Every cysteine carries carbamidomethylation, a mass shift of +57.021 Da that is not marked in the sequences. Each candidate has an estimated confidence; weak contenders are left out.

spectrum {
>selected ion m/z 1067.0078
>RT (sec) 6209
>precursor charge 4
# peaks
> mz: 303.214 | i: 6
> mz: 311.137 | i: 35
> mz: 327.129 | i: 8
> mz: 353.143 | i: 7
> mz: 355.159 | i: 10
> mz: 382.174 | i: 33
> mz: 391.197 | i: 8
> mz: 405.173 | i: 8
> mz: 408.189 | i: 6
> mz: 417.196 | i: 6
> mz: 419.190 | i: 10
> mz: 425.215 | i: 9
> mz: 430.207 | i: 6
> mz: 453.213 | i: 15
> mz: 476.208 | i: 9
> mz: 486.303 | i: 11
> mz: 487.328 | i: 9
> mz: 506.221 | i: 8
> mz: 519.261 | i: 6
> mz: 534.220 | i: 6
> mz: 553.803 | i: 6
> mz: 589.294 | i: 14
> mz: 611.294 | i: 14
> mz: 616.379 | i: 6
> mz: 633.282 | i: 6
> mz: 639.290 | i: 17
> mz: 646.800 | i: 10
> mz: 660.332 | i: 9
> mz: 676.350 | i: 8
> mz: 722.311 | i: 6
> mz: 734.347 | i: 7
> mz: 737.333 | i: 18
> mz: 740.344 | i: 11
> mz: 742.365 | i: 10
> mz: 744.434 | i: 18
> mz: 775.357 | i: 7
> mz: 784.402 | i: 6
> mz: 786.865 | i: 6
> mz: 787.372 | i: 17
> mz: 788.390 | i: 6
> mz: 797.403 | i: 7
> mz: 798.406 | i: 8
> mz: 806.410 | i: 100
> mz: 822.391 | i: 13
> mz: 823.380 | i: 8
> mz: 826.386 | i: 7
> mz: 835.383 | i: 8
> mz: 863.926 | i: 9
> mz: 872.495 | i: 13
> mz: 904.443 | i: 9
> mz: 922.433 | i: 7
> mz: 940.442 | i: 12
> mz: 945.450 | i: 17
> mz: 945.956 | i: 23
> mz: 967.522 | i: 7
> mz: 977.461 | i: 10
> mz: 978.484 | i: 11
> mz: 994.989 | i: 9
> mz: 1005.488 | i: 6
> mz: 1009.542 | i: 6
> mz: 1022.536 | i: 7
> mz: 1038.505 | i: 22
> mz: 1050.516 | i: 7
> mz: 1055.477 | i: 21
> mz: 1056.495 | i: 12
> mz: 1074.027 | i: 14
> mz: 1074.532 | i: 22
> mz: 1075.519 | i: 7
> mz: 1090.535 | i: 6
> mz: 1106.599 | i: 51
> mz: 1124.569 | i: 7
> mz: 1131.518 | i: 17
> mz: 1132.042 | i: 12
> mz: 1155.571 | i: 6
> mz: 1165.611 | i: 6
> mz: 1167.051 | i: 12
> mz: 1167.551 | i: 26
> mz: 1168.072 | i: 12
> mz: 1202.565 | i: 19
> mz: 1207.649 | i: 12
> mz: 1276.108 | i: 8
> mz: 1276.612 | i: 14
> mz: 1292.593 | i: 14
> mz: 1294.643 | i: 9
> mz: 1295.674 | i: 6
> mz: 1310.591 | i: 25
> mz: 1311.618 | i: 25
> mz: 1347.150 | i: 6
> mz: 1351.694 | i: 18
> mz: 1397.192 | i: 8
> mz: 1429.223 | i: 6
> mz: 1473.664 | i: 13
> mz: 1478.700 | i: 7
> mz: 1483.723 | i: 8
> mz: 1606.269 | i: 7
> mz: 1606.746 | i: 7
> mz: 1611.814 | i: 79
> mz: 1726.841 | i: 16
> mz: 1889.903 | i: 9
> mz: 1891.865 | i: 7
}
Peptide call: YFAAWTSLDPSAYVAAFAADASVYDPYGSTPHQGAEALRK
Estimated probability: 99%
Modified residues: none; Theoretical neutral mass: 4264.0178 Da; Error: -3.7 ppm; Backbone bonds with an ion: 30 of 39; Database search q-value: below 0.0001; Measured neutral mass: 4264.002 Da; Order not fixed by the main ion series: Y1-F2, S7-L8, P10-A12, P26-Y27, G28-S29, G34-A35, A37-L38, R39-K40
What each peak is: y2 = 303.214; y4 = 487.328; y5 = 616.379; y7 = 744.434; y8 = 872.495; y9 = 1009.542; y10 = 1106.599; y10 2+ = 553.803; y11 = 1207.649; y13 = 1351.694; y13 2+ = 676.350; y15 = 1611.814; y15 2+ = 806.410; y16 = 1726.841; y16 2+ = 863.926; y17 = 1889.903; y17 2+ = 945.450; y18 2+ = 994.989; y19 2+ = 1038.505; y20 2+ = 1074.027; y21 2+ = 1131.518; y22 2+ = 1167.051; y23 2+ = 1202.565; y24 2+ = 1276.108; y25 2+ = 1311.618; y26 2+ = 1347.150; b2 = 311.137; b3 = 382.174; b4 = 453.213; b5 = 639.290; b6 = 740.344; b8 = 940.442; b9 = 1055.477; b12 = 1310.591; b13 = 1473.664; y15-H2O 2+ = 797.403; b8-H2O = 922.433; b12-H2O = 1292.593; a4 = 425.215; a5 = 611.294; internal FAAD = 405.173; internal TSLD = 417.196; internal PSAY = 419.190; internal AAWT = 430.207; internal PYGST = 506.221; internal PSAYVA = 589.294; y17 2+ iso1 = 945.956; y20 2+ iso1 = 1074.532; y22 2+ iso1 = 1167.551; y24 2+ iso1 = 1276.612

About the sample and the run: Sample origin: Nitrospira moscoviensis. Sample details: run type: fraction series; strain: M-1; genome: NZ_CP011801.1; material: cells; medium: NOB mineral salts medium with nitrite; setting: membrane bioreactor, steady state; extract: soluble protein fraction, high pH reversed-phase fractionated; fraction: high pH fraction 8. The digestion used trypsin. MS used: Q Exactive.